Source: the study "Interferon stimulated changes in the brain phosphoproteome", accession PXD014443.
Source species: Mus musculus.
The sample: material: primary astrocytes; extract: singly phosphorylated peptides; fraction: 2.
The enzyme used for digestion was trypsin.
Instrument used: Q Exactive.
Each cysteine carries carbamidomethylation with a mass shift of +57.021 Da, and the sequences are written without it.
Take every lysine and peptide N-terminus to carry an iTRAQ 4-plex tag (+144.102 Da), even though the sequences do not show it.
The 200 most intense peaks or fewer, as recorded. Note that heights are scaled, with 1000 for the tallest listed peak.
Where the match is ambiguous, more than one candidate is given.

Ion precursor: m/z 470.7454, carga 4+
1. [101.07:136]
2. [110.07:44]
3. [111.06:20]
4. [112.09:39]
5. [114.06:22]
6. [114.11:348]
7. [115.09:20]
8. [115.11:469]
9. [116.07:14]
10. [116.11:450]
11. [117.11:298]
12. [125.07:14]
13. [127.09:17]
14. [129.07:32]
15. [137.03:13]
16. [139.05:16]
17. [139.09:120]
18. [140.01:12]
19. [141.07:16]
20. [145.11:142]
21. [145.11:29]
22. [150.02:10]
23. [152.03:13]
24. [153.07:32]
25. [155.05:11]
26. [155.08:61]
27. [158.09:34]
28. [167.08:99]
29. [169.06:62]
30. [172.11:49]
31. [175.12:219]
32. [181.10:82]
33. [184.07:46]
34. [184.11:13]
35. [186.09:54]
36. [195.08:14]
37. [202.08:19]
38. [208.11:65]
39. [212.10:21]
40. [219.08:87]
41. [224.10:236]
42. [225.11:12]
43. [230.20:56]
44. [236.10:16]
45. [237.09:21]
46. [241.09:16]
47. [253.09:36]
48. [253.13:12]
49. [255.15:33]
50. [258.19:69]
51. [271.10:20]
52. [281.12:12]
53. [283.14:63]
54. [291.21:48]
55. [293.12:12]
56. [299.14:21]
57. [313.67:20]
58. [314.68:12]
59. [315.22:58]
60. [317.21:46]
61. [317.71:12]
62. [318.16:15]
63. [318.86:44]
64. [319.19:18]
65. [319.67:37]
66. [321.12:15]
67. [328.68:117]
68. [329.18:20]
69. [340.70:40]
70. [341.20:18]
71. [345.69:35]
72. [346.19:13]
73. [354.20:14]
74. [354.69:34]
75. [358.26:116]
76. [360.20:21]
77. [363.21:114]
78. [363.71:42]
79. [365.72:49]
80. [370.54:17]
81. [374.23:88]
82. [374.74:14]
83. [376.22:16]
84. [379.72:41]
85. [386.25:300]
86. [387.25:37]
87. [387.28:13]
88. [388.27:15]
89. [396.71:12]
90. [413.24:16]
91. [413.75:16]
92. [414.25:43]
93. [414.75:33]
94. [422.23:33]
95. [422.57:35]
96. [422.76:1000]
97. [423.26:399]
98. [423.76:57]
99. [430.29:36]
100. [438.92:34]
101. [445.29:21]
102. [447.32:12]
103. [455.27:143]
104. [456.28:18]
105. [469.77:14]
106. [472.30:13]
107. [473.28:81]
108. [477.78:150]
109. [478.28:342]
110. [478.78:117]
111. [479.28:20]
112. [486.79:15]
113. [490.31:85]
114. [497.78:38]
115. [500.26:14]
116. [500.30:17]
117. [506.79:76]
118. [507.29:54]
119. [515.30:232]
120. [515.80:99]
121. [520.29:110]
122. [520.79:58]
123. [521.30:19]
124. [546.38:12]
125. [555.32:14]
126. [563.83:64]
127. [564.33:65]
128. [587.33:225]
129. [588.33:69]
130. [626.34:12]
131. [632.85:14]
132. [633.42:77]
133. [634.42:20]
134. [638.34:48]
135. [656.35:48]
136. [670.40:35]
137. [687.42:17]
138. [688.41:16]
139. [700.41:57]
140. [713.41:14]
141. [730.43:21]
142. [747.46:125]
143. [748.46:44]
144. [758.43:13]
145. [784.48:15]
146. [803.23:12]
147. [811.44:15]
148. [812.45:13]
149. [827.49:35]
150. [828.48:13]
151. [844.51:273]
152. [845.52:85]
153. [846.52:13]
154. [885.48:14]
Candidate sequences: {"LGASNS[Phospho]PGQPNSVKR": "99%"}
Mods: phosphorylation on S6 | Elemental formula: C70[13C]6H131N24[15N]2O27P | Monoisotopic mass: 1878.9557 Da | Precursor mass error: -1.7 ppm | Bonds covered: 14 of 14 | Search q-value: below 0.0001 | Protein: RNA-binding protein 25 (Rbm25, B2RY56) | Residues: 667-681
Marked peaks: [(422.76, "y6++"), (115.11, "reporter"), (116.11, "reporter"), (423.26, "y6++ M+1"), (114.11, "reporter"), (478.28, "y7-NH3++"), (386.25, "b3"), (117.11, "reporter"), (844.51, "y6"), (515.30, "y8++"), (587.33, "b5"), (175.12, "y1"), (477.78, "y7-H2O++"), (455.27, "b4-H2O"), (145.11, "cleaved tag"), (101.07, "imm(Q)"), (747.46, "y5"), (478.78, "y7-NH3++ M+1"), (358.26, "a3"), (515.80, "y8++ M+1"), (374.23, "y5++"), (845.52, "y6 M+1"), (473.28, "b4"), (633.42, "y4"), (506.79, "y8-NH3++"), (588.33, "b5 M+1"), (258.19, "b1"), (564.33, "y9++ M+1"), (563.83, "y9++"), (283.14, "PGQ internal"), (155.08, "PG internal"), (315.22, "b2"), (423.76, "y6++ M+2"), (230.20, "a1"), (507.29, "y8-NH3++ M+1"), (186.09, "GQ internal"), (365.72, "y5-NH3++"), (656.35, "b6-H3PO4"), (317.21, "y4++"), (184.07, "SN-H2O internal"), (748.46, "y5 M+1"), (414.25, "y6-NH3++"), (112.09, "imm(R-NH3)"), (387.25, "b3 M+1"), (430.29, "y2-NH3"), (670.40, "PNSVK internal"), (827.49, "y6-NH3"), (158.09, "y1-NH3"), (414.75, "y6-NH3++ M+1"), (129.07, "GA internal"), (445.29, "a4"), (730.43, "y5-NH3"), (299.14, "PNS internal"), (212.10, "PN internal"), (479.28, "y7-NH3++ M+2"), (634.42, "y4 M+1"), (202.08, "SN internal"), (456.28, "b4-H2O M+1"), (127.09, "PG-CO internal"), (376.22, "y9+++"), (413.75, "y6-H2O++"), (486.79, "y7++"), (555.32, "y9-NH3++"), (374.74, "y5++ M+1"), (846.52, "y6 M+2"), (184.11, "PN-CO internal"), (546.38, "y3"), (281.12, "PNS-H2O internal"), (317.71, "y4++ M+1"), (447.32, "y2")]